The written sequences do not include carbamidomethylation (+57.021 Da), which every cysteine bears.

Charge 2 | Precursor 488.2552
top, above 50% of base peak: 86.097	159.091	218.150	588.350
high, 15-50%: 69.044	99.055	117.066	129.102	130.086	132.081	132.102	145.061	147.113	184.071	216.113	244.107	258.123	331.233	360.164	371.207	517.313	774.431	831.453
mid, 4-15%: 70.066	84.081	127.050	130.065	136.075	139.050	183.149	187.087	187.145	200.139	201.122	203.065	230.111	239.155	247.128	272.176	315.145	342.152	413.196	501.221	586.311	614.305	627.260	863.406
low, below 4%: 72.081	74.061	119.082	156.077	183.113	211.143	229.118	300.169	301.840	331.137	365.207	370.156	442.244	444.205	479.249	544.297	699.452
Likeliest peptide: GSGWAWLAK
Assignment confidence: 99%
PTMs: none
Monoisotopic mass: 974.4974 Da
Error: -1.6 ppm
Backbone bonds with an ion: 7 of 8
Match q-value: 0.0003
From protein: Superoxide dismutase (SMACR_05700, A0A8S8ZSY2)
Organism: Sordaria macrospora
Neutral mass: 974.496 Da
Residues whose order the peaks leave open: G1-S2
Assignments: 147.113 [y1], 218.150 [y2], 331.233 [y3], 517.313 [y4], 588.350 [y5], 774.431 [y6], 831.453 [y7], 145.061 [b2], 129.102 [y1-H2O], 130.086 [y1-NH3], 200.139 [y2-H2O], 201.122 [y2-NH3], 127.050 [b2-H2O], 184.071 [b3-H2O], 117.066 [a2], 479.249 [prec-H2O^2], 216.113 [internal GW-CO], 244.107 [internal GW], 258.123 [internal WA], 272.176 [internal WL-CO], 300.169 [internal WL], 315.145 [internal GWA], 331.137 [internal SGW], 371.207 [internal AWL], 442.244 [internal AWLA], 444.205 [internal WAW], 501.221 [internal GWAW], 84.081 [Imm-K-NH3], 86.097 [Imm-L/I], 159.091 [Imm-W]

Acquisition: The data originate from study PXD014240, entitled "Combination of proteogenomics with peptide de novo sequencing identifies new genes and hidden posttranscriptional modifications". Sample organism: Sordaria macrospora. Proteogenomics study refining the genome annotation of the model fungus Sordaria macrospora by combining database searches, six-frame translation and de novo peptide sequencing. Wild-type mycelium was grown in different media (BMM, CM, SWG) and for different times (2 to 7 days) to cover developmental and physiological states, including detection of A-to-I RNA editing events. The sample: strain: R19027 (wild type); genotype: wild type; genome: PRJNA391581; material: mycelium; time: 7 days; medium: BMM liquid medium; method: trypsin digestion, pH 8. Protein cleavage by trypsin.